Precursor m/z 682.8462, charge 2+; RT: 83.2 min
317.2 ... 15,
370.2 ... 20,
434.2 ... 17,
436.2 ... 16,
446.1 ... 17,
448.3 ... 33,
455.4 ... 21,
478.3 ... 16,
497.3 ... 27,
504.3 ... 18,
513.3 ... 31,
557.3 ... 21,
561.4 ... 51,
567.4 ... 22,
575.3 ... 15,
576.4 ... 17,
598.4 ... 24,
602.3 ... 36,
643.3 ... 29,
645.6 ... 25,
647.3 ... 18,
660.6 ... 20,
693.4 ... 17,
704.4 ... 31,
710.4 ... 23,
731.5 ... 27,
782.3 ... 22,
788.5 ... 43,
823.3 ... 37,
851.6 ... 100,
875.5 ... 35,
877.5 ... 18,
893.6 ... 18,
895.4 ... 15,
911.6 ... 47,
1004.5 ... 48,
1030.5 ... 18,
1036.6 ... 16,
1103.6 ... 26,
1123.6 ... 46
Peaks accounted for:
mz,ion
317.2,y3 +VAK
446.1,y4 +E
575.3,y5 +E
704.4,y6 +E
851.6,y7 +F
1036.6,y9 +GQ
1123.6,y10 +S
557.3,y5-H2O
497.3,b5-NH3
643.3,b6-H2O
1030.5,b9-H2O
Proposed sequence: QISGQFEEEVAK
Conf.: confident, 99%
Close rivals: none found
Modifications: none
Error: +11.6 ppm
Explained intensity: 31%
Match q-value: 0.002
Source protein: Hypothetical_protein_conserved (CGC20_25450, A0A3Q8IH91)
Organism: Leishmania donovani

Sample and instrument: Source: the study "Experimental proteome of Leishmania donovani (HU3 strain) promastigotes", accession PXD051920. Sample source (organism): Leishmania donovani. Experimental condition: strain: HU3; material: promastigote cells; time: mid-logarithmic growth phase; medium: RPMI with 10% fetal bovine serum and hemin. The digestion used trypsin. The peptides were measured on LTQ Orbitrap Velos. MS2 resolution: low (0.5 m/z tolerance).